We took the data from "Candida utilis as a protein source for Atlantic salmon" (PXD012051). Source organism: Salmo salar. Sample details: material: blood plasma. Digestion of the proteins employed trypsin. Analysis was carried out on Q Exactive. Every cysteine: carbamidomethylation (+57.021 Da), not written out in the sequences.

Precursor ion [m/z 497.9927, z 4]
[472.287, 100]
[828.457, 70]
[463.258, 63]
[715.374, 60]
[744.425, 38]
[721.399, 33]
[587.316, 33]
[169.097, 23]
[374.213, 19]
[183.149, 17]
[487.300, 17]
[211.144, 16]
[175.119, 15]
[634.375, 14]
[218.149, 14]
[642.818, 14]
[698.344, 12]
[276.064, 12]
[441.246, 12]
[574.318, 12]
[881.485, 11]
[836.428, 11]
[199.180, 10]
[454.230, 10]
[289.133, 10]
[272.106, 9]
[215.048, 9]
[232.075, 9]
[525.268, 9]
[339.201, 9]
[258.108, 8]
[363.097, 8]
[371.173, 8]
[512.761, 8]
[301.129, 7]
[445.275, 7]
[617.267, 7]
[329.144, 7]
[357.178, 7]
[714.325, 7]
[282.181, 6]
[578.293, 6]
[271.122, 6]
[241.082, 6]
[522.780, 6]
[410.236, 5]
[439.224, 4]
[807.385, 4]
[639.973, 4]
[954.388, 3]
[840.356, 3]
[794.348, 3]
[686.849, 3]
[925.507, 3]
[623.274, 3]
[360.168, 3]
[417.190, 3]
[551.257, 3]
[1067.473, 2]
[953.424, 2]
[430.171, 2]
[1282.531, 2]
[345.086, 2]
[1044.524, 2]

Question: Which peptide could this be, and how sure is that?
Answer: ACKQEAQEYHGIENLAK (confidence 99%)

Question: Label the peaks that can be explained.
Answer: y2+ 218.149; b2+ 232.075; b3+ 360.168; y8++ 441.246; y4+ 445.275; y9++ 522.780; y5+ 574.318; y10-H2O++ 578.293; b5+ 617.267; b10++ 623.274; y16+++ 639.973; y11-NH3++ 642.818; y12++ 686.849; y7+ 744.425; y8+ 881.485

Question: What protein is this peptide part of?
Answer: Complement component C8 beta chain (c8b, A0A1S3R506), residues 812 to 828.

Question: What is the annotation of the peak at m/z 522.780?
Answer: m/z 522.780 corresponds to y9++, i.e. the last 9 residues (YHGIENLAK), charge 2+.

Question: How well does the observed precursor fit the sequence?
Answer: Error -0.2 ppm vs. calculated m/z 497.9928.

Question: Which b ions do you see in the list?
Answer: b2, b3, b5 and b10.